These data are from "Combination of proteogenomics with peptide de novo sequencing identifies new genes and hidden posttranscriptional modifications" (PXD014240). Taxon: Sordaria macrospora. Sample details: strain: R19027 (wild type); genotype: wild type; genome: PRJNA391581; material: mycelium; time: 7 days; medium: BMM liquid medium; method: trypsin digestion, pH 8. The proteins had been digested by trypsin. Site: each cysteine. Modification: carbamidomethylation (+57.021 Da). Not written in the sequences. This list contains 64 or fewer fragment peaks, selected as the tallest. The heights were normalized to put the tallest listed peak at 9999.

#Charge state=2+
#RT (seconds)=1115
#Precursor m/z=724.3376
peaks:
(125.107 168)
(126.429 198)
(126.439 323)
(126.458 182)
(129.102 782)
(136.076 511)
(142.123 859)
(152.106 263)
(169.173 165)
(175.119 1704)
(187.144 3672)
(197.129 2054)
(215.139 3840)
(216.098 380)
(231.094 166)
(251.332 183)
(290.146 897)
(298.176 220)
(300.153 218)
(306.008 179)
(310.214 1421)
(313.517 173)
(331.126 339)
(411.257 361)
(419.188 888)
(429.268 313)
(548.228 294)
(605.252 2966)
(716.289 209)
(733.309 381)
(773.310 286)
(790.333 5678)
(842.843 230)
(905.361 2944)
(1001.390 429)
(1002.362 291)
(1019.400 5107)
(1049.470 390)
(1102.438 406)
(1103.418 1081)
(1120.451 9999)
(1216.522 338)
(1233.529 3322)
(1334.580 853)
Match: ITITNDGQGEEDR
Probability correct: 99%
Chemical formula: C57H94N18O26 | Theoretical neutral mass: 1446.6587 Da | Intensity explained: 90% | Backbone bonds with an ion: 12 of 12 | Source protein: Proteasome inhibitor PI31 subunit (SMACR_12851, A0A8S8ZTG3) | Location: 139-151 | Neutral mass: 1446.661 Da | Order not fixed by the main ion series: none
Assigned peaks: {"y1": 175.119, "a2": 187.144, "b2-H2O": 197.129, "b2": 215.139, "internal-TN": 216.098, "y2": 290.146, "b3-H2O": 310.214, "internal-TND": 331.126, "b4-H2O": 411.257, "y3": 419.188, "b4": 429.268, "y4": 548.228, "y5": 605.252, "y6-NH3": 716.289, "y6": 733.309, "y7-NH3": 773.310, "y7": 790.333, "y8": 905.361, "y9-H2O": 1001.390, "y9-NH3": 1002.362, "y9": 1019.400, "y10-H2O": 1102.438, "y10-NH3": 1103.418, "y10": 1120.451, "y11": 1233.529, "y12": 1334.580}